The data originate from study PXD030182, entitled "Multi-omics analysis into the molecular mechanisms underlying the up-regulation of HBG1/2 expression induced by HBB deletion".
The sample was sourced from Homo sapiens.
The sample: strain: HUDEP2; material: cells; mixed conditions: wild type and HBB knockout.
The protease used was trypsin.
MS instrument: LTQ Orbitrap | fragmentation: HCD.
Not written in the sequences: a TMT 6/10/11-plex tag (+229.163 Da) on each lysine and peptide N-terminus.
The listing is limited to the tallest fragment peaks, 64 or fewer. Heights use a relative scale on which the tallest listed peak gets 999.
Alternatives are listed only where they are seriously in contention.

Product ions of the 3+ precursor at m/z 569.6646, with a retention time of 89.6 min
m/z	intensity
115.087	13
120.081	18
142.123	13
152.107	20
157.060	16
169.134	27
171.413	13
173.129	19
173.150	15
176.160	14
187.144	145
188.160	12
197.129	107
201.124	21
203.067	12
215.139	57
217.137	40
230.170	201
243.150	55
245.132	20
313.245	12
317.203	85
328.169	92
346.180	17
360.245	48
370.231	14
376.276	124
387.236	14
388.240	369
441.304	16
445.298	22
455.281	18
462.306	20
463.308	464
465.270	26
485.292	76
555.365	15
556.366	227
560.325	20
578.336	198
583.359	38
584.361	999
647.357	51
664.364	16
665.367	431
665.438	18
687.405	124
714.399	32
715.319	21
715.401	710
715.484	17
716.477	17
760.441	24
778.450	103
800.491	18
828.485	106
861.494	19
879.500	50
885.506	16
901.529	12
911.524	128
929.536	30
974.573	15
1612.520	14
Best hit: SAPVMLTLSDSK (firm, 99%)
Mods: only the fixed ones
Chemical formula: C69[13C]8H133N15[15N]2O23S
Monoisotopic mass: 1705.9690 Da
Error: +1.7 ppm
Explained intensity: 91%
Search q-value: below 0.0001
Order taken from the database: none
Fragment annotation:
y1: 376.276
y2: 463.308
y3: 578.336
y4: 665.367
y5: 778.450
y6: 879.500
b1: 317.203
b2: 388.240
b3: 485.292
b4: 584.361
b5: 715.401
b6: 828.485
b7: 929.536
y2-H2O: 445.298
y3-H2O: 560.325
y4-H2O: 647.357
y5-H2O: 760.441
y6-H2O: 861.494
y7-H2O: 974.573
b2-H2O: 370.231
b7-H2O: 911.524
a2: 360.245
a4: 556.366
a5: 687.405
a6: 800.491
internal-PV-CO: 169.134
internal-LS-CO: 173.129
internal-LT-CO: 187.144
internal-PV: 197.129
internal-LS: 201.124
internal-SD: 203.067
internal-LT: 215.139
internal-ML-CO: 217.137
internal-ML: 245.132
internal-PVM: 328.169
internal-MLT: 346.180
cleaved tag: 230.170